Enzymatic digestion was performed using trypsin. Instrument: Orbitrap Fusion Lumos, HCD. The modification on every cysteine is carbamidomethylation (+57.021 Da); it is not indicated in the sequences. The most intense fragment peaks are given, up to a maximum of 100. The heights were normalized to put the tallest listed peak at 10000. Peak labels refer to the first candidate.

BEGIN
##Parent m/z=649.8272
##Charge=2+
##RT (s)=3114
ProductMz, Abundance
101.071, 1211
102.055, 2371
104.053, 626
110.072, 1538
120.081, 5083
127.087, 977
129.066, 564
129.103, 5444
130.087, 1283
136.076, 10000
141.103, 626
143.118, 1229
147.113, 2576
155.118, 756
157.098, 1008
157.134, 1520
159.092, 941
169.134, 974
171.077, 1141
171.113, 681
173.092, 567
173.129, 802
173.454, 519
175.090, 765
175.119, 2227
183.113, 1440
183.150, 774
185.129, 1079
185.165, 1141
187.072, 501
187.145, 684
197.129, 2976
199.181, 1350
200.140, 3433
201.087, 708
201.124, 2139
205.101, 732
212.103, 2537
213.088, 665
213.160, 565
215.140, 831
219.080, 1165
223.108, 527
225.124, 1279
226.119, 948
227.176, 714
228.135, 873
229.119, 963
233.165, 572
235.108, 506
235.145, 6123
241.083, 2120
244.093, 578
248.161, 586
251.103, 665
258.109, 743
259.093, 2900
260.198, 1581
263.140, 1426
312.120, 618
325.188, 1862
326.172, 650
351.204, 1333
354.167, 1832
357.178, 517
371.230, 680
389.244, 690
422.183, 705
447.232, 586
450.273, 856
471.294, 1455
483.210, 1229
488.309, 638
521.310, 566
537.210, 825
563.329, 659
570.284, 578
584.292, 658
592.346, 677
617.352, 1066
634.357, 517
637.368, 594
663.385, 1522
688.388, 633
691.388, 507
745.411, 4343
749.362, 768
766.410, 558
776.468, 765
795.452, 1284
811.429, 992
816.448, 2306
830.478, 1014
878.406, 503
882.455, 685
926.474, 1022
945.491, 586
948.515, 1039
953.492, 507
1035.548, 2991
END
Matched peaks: y1-H2O+ 129.10 | y7+ 745.41 | a2+ 197.13 | y1+ 147.11 | immonium E 102.06 | y8+ 816.45 | b3+ 354.17 | y2+ 260.20 | y1-NH3+ 130.09 | b2+ 225.12 | b4+ 483.21 | immonium Q 101.07 | y5+ 617.35 | y3+ 389.24 | y3-H2O+ 371.23 | a3+ 326.17 | y4+ 488.31 | y6+ 688.39 | y9+ 945.49
Putative peptide: (-17.03)-QLEEAGAEVELK, probability 99%
Elemental formula: C56H91N13O22; Theoretical neutral mass: 1297.6402 Da; Matched intensity: 25%; Bond coverage: 10 of 11; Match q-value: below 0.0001; Order not shown by the fragments: Q1-L2
Probably mixed in: VYSGDIAAAVGFK/2 at m/z 649.34, with b2+ 263.14 | y3+ 351.20 | y4+ 450.27 | y5+ 521.31 | y6+ 592.35 | y7+ 663.39 | y8+ 776.47 | y10+ 948.52 | y11+ 1035.55